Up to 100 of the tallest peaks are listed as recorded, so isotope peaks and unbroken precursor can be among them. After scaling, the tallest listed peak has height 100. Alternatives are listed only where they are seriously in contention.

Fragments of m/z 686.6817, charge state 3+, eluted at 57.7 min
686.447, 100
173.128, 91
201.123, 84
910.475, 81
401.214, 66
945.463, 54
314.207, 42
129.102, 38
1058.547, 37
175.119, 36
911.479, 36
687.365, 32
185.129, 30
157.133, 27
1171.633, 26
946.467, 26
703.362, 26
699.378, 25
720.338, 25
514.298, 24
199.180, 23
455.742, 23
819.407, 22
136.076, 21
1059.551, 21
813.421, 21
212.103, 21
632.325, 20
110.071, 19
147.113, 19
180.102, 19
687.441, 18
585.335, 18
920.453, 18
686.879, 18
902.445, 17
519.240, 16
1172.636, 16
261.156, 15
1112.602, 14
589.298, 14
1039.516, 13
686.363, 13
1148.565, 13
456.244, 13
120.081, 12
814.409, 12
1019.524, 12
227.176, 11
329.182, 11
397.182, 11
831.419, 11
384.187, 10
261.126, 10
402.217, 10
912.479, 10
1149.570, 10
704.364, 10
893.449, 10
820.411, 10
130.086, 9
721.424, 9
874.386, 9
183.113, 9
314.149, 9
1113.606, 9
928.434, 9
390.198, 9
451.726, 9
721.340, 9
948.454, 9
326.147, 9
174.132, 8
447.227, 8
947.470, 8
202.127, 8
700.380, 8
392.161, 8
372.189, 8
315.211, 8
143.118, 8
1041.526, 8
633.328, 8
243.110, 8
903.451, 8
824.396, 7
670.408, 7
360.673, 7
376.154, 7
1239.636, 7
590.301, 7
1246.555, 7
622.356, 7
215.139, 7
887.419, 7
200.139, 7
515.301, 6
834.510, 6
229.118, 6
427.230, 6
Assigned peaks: 120.081 immonium F; 175.119 y1+; 183.113 b2-NH3+; 200.139 b2+; 326.147 int(PNN); 329.182 b3+; 360.673 b6++; 384.187 y3-NH3+; 392.161 int(PFM[Oxidation]); 397.182 int(PNNA); 401.214 y3+; 402.217 y3+ isotope; 447.227 y8-NH3++; 451.726 b8-H2O++; 455.742 y8++; 456.244 y8++ isotope; 514.298 y4+; 515.301 y4+ isotope; 585.335 y5+; 699.378 y6+; 700.380 y6+ isotope; 720.338 b6+; 721.340 b6+ isotope; 813.421 y7+; 819.407 b7+; 820.411 b7+ isotope; 893.449 y8-NH3+; 902.445 b8-H2O+; 903.451 b8-H2O+ isotope; 910.475 y8+; 911.479 y8+ isotope; 912.479 y8+ 2nd isotope; 920.453 b8+; 1019.524 b9+; 1039.516 y9+; 1148.565 b10+; 1149.570 b10+ isotope; 1239.636 y11+
Possible identities:
1. KAEPFM[Oxidation]VTVEPNNAIPER - near certain
Modified residues: oxidation on M6
Molecular formula: C90H144N24O29S
Monoisotopic mass: 2057.0252 Da
Mass error: -0.9 ppm
Intensity explained: 36%
Backbone bonds with an ion: 13 of 17
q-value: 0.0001
Species: Dehalobacter restrictus
Precursor neutral mass: 2057.023 Da

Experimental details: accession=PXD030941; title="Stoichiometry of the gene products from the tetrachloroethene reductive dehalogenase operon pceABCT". Source species: Dehalobacter restrictus. Enzyme used for proteolysis: trypsin. Note that the data were acquired on Orbitrap Exploris 480 with HCD fragmentation.